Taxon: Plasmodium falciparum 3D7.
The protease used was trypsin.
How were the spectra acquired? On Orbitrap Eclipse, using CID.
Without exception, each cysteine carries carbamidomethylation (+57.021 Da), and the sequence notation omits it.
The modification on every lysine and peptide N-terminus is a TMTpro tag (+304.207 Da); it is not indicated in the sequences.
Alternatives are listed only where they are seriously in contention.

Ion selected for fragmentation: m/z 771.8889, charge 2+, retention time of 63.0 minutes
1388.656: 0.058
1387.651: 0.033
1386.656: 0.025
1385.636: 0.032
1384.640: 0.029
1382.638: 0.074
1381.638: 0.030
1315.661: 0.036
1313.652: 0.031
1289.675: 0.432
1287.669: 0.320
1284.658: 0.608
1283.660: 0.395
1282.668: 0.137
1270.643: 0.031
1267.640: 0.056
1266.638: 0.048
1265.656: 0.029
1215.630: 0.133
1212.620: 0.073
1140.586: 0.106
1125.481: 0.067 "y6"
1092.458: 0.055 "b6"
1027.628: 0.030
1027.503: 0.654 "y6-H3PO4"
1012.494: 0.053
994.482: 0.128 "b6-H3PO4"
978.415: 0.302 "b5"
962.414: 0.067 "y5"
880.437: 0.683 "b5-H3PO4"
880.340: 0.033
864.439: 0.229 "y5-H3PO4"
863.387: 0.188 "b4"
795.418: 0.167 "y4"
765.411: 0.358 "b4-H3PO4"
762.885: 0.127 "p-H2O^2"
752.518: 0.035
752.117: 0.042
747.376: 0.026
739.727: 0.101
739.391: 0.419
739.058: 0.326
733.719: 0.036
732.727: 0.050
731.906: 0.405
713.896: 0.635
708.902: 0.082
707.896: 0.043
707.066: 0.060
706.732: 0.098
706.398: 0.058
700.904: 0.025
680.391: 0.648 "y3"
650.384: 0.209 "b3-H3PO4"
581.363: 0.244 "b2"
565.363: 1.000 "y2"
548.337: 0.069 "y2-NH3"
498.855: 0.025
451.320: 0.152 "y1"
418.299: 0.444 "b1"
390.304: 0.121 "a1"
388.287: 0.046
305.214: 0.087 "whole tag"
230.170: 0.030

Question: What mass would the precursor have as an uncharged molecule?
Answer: (m/z − 1.00728) × 2 = 1541.763 Da.

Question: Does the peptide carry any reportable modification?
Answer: Yes, the peptide bears phosphorylation on S3.

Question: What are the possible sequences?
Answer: {"LYS[Phospho]DDNK": 0.99}